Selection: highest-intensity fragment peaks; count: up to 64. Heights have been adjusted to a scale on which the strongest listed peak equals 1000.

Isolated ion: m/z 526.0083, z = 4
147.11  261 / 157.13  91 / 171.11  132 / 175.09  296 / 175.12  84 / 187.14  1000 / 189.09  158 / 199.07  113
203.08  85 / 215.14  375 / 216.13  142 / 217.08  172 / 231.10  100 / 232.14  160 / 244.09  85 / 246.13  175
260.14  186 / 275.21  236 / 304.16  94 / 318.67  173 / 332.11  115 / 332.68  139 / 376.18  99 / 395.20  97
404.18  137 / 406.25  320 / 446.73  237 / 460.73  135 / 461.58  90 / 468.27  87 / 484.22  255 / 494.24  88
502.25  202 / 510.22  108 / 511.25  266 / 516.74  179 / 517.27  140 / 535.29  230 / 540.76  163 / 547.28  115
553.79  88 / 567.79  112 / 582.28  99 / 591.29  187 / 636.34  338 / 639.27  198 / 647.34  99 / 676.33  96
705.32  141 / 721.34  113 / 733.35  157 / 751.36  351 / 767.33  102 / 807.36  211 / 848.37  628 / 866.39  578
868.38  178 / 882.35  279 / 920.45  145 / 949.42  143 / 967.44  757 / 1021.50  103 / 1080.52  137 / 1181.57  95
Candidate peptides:
  SKKDTSC(+57.02)LTLTDDTEMKK (near certain)
Elemental formula: C85H149N23O34S2
Taxon: Mus musculus
Measured neutral mass: 2100.004 Da
Order not fixed by the main ion series: S1-K2, K3-S6
Identified fragments:
147.11  261 = y1 / 157.13  91 = none / 171.11  132 = none / 175.09  296 = none / 175.12  84 = none / 187.14  1000 = internal LT-28 / 189.09  158 = internal TS / 199.07  113 = internal DT-18
203.08  85 = none / 215.14  375 = internal LT / 216.13  142 = b2 / 217.08  172 = internal DT / 231.10  100 = internal TE / 232.14  160 = none / 244.09  85 = none / 246.13  175 = none
260.14  186 = internal MK / 275.21  236 = y2 / 304.16  94 = none / 318.67  173 = y5^2 / 332.11  115 = internal TDD / 332.68  139 = none / 376.18  99 = y6^2 / 395.20  97 = none
404.18  137 = b7^2 / 406.25  320 = y3 / 446.73  237 = none / 460.73  135 = b8^2 / 461.58  90 = none / 468.27  87 = none / 484.22  255 = y8^2 / 494.24  88 = none
502.25  202 = b9-18^2 / 510.22  108 = none / 511.25  266 = b9^2 / 516.74  179 = none / 517.27  140 = y4-18 / 535.29  230 = y4 / 540.76  163 = y9^2 / 547.28  115 = none
553.79  88 = none / 567.79  112 = b10^2 / 582.28  99 = y10-18^2 / 591.29  187 = y10^2 / 636.34  338 = y5 / 639.27  198 = none / 647.34  99 = b6 / 676.33  96 = none
705.32  141 = none / 721.34  113 = none / 733.35  157 = b13^2 / 751.36  351 = y6 / 767.33  102 = none / 807.36  211 = b7 / 848.37  628 = none / 866.39  578 = y7
868.38  178 = none / 882.35  279 = none / 920.45  145 = b8 / 949.42  143 = y8-18 / 967.44  757 = y8 / 1021.50  103 = b9 / 1080.52  137 = y9 / 1181.57  95 = y10

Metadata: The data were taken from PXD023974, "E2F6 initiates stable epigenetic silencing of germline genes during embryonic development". Organism(s): Mus musculus. The sample: strain: E14TG2a embryonic stem cells; material: nuclear extract; genotype: 3xHA-E2F6 expressing; treatment: anti-HA immunoprecipitation. The mass spectrometer used for acquisition was Q Exactive Plus.